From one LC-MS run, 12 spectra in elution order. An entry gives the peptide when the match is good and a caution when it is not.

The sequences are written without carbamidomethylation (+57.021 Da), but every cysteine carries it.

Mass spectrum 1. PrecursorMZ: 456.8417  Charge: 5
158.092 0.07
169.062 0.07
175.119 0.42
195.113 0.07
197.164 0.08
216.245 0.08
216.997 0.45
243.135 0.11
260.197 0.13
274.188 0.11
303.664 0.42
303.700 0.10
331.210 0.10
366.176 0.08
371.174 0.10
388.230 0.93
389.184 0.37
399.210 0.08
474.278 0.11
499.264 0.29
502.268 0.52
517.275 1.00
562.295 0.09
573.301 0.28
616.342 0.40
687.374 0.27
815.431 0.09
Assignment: no reliable match

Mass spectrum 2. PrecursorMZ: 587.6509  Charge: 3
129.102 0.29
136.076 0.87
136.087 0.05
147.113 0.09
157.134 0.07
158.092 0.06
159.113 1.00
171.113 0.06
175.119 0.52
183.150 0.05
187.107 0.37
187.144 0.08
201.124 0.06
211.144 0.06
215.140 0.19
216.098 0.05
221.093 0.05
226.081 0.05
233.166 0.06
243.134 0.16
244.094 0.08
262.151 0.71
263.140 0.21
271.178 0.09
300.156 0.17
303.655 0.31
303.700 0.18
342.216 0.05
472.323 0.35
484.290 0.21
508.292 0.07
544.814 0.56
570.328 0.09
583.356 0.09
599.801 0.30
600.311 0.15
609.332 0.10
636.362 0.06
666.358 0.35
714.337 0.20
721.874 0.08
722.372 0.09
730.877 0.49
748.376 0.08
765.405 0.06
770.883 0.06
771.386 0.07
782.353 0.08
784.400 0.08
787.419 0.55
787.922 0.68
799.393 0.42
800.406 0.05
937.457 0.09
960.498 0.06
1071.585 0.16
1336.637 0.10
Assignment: no reliable match

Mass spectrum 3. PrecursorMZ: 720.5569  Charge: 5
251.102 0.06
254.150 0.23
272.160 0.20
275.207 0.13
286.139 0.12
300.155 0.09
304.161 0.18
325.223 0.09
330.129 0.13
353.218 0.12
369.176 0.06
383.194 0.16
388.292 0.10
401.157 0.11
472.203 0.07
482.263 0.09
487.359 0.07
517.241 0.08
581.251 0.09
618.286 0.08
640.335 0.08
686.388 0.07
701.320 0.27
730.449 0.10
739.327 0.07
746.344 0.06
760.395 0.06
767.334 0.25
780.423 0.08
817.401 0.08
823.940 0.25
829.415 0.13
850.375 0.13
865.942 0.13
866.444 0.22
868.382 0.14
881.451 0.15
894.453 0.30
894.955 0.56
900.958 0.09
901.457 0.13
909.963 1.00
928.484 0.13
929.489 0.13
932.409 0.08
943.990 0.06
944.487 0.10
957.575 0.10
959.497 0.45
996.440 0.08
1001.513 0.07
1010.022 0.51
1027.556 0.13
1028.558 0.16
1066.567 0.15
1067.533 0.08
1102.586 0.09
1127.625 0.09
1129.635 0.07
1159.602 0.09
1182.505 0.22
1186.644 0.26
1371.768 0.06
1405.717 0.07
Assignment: unknown
Part of the spectrum fits: GLTVGPDIDYVVVKPANDER [z=3] - b3 = 272.160, y2 = 304.161, y6 = 701.320, y7 = 829.415, y8 = 928.484, y9 = 1027.556

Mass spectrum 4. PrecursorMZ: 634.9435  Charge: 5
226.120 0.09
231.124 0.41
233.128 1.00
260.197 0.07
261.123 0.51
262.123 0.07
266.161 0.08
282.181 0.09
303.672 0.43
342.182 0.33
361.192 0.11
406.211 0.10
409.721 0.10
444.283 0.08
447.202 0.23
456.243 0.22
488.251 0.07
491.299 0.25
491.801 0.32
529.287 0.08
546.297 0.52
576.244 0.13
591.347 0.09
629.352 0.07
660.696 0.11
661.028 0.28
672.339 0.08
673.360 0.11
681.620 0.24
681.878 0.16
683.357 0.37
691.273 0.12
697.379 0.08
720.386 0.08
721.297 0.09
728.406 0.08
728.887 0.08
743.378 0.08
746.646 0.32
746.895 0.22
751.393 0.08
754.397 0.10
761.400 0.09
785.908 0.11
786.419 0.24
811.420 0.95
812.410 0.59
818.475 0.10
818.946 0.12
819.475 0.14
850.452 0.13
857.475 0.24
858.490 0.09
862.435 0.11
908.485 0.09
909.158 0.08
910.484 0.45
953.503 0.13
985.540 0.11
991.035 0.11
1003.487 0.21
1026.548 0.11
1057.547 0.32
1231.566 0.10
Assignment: unknown

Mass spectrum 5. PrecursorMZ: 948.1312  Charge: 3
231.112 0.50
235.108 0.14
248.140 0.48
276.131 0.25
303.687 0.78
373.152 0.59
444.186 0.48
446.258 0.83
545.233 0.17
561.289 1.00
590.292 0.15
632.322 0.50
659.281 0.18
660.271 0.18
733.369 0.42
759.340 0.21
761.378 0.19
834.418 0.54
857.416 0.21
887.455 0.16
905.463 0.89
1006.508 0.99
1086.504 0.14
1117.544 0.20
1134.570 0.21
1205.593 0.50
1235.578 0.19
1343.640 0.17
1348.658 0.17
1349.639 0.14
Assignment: unidentified

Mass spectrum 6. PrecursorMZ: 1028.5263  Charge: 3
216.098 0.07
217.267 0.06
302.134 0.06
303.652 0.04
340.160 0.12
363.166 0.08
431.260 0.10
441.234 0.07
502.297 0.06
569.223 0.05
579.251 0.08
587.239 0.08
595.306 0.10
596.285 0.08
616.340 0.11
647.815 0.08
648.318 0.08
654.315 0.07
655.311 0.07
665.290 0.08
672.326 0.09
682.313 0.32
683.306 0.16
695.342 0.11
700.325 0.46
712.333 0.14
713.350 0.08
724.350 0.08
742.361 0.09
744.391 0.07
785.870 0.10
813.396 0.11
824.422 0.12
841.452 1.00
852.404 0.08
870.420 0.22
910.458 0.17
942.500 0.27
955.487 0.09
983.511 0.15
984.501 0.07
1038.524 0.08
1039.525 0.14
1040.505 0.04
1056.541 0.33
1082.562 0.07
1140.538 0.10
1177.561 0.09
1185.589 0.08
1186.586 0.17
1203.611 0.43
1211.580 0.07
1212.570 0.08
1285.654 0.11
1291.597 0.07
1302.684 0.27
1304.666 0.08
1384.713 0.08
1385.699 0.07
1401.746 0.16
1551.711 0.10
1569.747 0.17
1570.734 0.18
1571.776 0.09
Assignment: unknown

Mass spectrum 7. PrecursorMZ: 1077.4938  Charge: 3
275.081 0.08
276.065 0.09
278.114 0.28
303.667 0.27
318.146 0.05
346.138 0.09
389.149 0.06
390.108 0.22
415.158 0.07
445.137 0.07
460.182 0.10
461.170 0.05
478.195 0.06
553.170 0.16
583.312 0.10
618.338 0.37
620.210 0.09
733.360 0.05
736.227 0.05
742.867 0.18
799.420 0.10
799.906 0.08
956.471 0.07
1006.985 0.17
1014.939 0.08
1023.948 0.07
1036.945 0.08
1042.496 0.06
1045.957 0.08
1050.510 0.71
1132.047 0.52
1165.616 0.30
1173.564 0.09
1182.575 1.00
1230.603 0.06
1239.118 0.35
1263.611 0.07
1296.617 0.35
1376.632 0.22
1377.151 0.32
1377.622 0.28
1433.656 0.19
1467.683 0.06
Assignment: unidentified

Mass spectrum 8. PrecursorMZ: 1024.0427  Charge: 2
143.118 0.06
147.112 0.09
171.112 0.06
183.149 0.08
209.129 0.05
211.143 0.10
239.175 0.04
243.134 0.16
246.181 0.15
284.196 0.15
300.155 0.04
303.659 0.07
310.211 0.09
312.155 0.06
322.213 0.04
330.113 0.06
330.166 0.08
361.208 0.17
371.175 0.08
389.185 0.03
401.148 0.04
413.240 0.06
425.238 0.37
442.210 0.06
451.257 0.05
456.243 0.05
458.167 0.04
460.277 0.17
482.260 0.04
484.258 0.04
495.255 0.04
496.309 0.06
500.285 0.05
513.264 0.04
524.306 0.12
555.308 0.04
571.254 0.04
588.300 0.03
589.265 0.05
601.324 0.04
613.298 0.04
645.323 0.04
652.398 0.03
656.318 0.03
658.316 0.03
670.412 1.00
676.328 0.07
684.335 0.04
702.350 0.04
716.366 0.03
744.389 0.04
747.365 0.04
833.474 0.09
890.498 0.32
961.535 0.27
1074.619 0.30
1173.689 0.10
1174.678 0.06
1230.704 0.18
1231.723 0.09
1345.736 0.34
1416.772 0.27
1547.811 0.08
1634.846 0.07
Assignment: unassigned

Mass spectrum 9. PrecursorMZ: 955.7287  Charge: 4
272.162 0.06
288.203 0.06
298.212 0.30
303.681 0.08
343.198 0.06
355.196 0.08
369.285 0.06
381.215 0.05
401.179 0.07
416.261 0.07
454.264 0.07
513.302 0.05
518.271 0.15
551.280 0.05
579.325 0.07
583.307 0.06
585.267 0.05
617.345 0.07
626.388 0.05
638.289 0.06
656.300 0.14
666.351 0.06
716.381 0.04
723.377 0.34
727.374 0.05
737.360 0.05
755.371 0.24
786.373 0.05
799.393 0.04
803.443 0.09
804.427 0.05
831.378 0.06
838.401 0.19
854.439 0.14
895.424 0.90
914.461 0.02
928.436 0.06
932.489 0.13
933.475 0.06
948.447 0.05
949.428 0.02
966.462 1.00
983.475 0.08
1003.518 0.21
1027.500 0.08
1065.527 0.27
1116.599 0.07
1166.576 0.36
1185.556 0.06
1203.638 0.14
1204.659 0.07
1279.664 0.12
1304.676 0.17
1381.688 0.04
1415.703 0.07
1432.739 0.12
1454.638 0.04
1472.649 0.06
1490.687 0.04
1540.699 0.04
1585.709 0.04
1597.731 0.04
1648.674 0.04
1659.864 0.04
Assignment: no reliable match

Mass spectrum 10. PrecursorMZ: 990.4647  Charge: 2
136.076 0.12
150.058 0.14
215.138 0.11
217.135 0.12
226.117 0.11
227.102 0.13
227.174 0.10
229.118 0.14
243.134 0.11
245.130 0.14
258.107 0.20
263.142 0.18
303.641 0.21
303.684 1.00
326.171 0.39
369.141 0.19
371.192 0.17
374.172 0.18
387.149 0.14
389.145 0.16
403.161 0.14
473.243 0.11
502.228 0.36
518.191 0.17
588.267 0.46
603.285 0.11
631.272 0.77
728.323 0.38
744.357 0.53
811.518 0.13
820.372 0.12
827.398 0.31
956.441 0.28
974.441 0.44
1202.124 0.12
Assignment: unassigned

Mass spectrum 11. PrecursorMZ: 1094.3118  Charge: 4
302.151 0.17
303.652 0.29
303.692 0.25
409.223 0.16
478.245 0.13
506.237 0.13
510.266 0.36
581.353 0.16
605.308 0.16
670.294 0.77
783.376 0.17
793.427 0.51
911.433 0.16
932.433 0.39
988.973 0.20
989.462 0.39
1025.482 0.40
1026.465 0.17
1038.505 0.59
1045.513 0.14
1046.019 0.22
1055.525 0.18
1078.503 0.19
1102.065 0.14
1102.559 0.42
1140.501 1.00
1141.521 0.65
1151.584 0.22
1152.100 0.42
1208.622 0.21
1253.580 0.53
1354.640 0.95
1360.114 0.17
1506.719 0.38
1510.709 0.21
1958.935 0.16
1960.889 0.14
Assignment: not identified
Part of the spectrum fits: IIPSSYDKLEELRDSDEVLVIPGFFGVTIDNQICTFSR [z=4] - y4 = 510.266, y5 = 670.294, y8 = 1025.482, y11 = 1354.640, y17 = 1958.935

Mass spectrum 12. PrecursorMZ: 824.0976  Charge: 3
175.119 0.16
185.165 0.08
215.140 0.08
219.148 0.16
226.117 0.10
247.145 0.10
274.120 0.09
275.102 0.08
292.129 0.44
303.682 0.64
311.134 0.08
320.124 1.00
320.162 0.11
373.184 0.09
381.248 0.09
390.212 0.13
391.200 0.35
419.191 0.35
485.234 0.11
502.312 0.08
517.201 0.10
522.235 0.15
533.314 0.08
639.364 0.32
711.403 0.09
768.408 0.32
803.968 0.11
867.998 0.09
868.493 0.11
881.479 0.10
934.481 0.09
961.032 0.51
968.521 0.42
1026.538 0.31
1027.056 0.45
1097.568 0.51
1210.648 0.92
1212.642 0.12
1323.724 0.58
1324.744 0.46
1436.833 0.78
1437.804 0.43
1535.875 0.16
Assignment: no reliable match

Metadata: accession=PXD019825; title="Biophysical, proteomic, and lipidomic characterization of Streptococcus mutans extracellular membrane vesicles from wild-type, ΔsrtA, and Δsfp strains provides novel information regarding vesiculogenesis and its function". Organism of origin: Streptococcus mutans serotype C. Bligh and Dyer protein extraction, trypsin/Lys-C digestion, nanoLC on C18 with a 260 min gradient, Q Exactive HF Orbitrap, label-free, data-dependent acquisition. Sample conditions: material: cytoplasmic membrane; medium: Terleckyj defined medium; genotype: wild type. The peptides come from proteins digested with trypsin. Mass spectrometer: Q Exactive HF.